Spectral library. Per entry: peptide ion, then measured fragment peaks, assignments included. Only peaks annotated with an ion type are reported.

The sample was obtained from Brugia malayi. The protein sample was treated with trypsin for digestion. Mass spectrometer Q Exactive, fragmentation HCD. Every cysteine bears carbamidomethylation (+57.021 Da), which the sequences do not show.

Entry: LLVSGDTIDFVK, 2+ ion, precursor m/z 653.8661
120.081|251 immonium F / 129.102|203 y1-H2O / 130.086|121 y1-NH3 / 145.061|75 internal SG /
147.113|170 y1 / 159.113|72 internal VS-CO / 185.165|98 internal LV-CO / 187.107|94 internal VS /
187.144|77 internal TI-CO / 189.087|28 internal DT-CO / 197.128|52 internal TI-H2O / 199.071|40 internal DT-H2O /
199.180|1000 a2 / 201.123|120 internal ID-CO / 213.159|29 internal LV / 215.139|76 internal TI /
217.082|85 internal DT / 227.175|683 b2 / 229.118|65 internal ID / 235.107|119 internal DF-CO /
246.181|58 y2 / 256.093|62 internal GDT-H2O / 260.087|77 internal SGD / 263.102|77 internal DF /
274.103|104 internal GDT / 326.243|58 b3 / 330.165|60 internal DTI / 359.156|28 internal VSGD /
361.135|115 internal SGDT / 393.249|114 y3 / 508.276|102 y4 / 540.780|38 y10^2 /
722.407|68 y6 / 837.435|36 y7 / 894.456|185 y8 / 981.487|474 y9 /
1080.557|393 y10 / 1193.632|28 y11
Assignment confidence: 99%

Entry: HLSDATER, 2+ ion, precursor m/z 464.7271
102.055|28 immonium E / 110.071|1000 immonium H / 112.087|28 immonium R-NH3 / 145.097|25 internal AT-CO /
155.081|37 internal AT-H2O / 158.092|70 y1-NH3 / 173.092|23 internal AT / 175.119|183 y1 /
185.056|22 internal SD-H2O / 201.123|84 internal LS / 203.066|35 internal SD / 203.102|40 internal TE-CO /
213.087|25 internal TE-H2O / 223.155|351 a2 / 231.097|32 internal TE / 251.150|260 b2 /
274.103|23 internal SDA / 287.134|23 y2-NH3 / 388.182|20 y3-NH3 / 455.723|25 parent-H2O^2 /
476.246|210 y4 / 591.271|22 y5 / 678.304|362 y6 / 791.388|214 y7
Assignment confidence: 99%

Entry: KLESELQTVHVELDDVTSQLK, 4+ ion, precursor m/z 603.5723
101.071|339 immonium Q / 102.055|70 immonium E / 110.071|521 immonium H / 129.102|552 y1-H2O /
130.086|105 y1-NH3 / 147.112|174 y1 / 171.075|48 internal TS-H2O / 173.128|39 internal TV-CO /
189.086|42 internal TS / 201.122|53 internal TV / 209.139|111 internal VH-CO / 216.097|190 internal SQ /
224.175|59 b2-H2O / 229.117|70 internal VE / 237.133|146 internal VH / 242.148|64 internal LQ /
242.185|74 b2 / 243.133|39 internal LE / 260.195|199 y2 / 288.669|99 y5^2 /
299.133|64 internal TSQ-H2O / 317.144|115 internal TSQ / 338.180|94 internal TVH / 353.216|77 b3-H2O /
370.243|47 y3-H2O / 371.227|141 b3 / 388.253|54 y3 / 430.227|56 internal TSQL /
475.285|386 y4 / 558.322|40 y5-H2O / 576.332|1000 y5 / 583.311|157 b10^2 /
587.301|142 b5 / 599.316|78 parent-NH3^4 / 599.565|66 parent-NH3^4 iso1 / 632.844|56 b11^2 /
646.329|39 b17^3 / 675.401|69 y6 / 697.366|199 b12^2 / 700.385|61 b6 /
753.911|60 b13^2 / 754.407|70 b13^2 iso1 / 790.422|53 y7 / 811.420|122 b14^2 /
828.441|42 b7 / 860.428|84 b15-NH3^2 / 868.934|624 b15^2 / 918.467|54 b16^2 /
1010.541|48 b9-H2O / 1028.561|97 b9
Assignment confidence: 99%